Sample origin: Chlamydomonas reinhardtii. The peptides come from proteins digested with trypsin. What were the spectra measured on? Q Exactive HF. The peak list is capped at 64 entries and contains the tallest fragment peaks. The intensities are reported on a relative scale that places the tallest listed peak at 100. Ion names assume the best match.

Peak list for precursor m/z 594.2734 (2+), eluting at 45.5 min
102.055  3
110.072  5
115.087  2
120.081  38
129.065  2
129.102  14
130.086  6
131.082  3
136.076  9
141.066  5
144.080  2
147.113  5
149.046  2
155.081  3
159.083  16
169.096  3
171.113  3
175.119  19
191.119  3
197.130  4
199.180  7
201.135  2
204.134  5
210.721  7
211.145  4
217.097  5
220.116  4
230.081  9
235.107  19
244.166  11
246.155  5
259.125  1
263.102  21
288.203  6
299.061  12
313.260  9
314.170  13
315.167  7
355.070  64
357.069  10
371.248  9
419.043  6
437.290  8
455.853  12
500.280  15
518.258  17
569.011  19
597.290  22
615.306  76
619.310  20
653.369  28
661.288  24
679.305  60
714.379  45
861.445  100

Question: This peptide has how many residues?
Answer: A total of 9 residues.

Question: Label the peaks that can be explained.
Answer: {"175.119": "y1", "288.203": "y2", "679.305": "y5", "263.102": "b2", "500.280": "y4-64", "615.306": "y5-64", "661.288": "y5-18", "714.379": "y6-64", "861.445": "y7-64", "235.107": "a2", "102.055": "immonium E", "120.081": "immonium F"}

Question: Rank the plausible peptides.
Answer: FDFVDEM[Oxidation]LR
Posterior probability: 95%

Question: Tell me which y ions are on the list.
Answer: y1, y2 and y5.

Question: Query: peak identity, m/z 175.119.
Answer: m/z 175.119 is due to y1, that is, the last residue (R), charge 1+.

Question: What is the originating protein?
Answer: Cyanobacterial-type MPBQ/MSBQ methyltransferase (CHLRE_14g624350v5, Q6WEE4), residues 168 to 176.

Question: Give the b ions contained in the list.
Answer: b2.